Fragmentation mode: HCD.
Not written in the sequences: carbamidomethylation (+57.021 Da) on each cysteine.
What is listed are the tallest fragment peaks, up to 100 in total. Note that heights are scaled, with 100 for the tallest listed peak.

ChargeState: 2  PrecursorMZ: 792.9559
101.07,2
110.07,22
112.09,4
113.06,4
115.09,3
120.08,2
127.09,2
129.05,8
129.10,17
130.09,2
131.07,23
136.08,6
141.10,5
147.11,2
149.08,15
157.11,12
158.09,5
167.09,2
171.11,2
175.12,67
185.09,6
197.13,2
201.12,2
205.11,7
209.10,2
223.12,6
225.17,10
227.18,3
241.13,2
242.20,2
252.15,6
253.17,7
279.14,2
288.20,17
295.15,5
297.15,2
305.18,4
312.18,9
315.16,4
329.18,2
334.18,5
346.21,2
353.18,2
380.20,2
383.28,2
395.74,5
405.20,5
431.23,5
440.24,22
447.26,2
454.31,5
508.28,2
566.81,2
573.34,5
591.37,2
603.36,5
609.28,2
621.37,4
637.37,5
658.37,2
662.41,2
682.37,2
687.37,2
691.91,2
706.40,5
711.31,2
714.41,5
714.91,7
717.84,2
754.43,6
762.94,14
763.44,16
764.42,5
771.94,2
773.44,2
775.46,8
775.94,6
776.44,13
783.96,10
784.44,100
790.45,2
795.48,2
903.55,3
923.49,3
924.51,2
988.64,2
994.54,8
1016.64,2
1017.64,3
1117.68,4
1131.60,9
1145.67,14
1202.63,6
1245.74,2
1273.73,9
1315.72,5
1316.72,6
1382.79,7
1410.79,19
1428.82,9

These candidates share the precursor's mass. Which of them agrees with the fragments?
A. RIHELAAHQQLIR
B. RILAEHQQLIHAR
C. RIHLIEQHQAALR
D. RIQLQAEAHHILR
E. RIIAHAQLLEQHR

(E)

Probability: 99%
Ion assignments: 175.12: y1 | 312.18: y2 | 440.24: y3 | 682.37: y5 | 923.49: y7 | 994.54: y8 | 1131.60: y9 | 1202.63: y10 | 1315.72: y11 | 658.37: y11^2+ | 1428.82: y12 | 714.91: y12^2+ | 383.28: b3 | 454.31: b4 | 591.37: b5 | 662.41: b6 | 395.74: b7^2+ | 903.55: b8 | 1016.64: b9 | 1145.67: b10 | 573.34: b10^2+ | 1273.73: b11 | 637.37: b11^2+ | 1410.79: b12 | 157.11: y1-H2O | 158.09: y1-NH3 | 295.15: y2-NH3 | 706.40: y12-NH3^2+ | 253.17: b2-NH3 | 773.44: b7-NH3 | 242.20: a2 | 988.64: a9 | 1117.68: a10 | 1245.74: a11 | 1382.79: a12 | 783.96: prec-H2O^2+ | 784.44: prec-NH3^2+ | 209.10: internal AH | 227.18: internal II | 101.07: Q immonium | 110.07: H immonium | 112.09: R-NH3 immonium | 1316.72: y11 isotope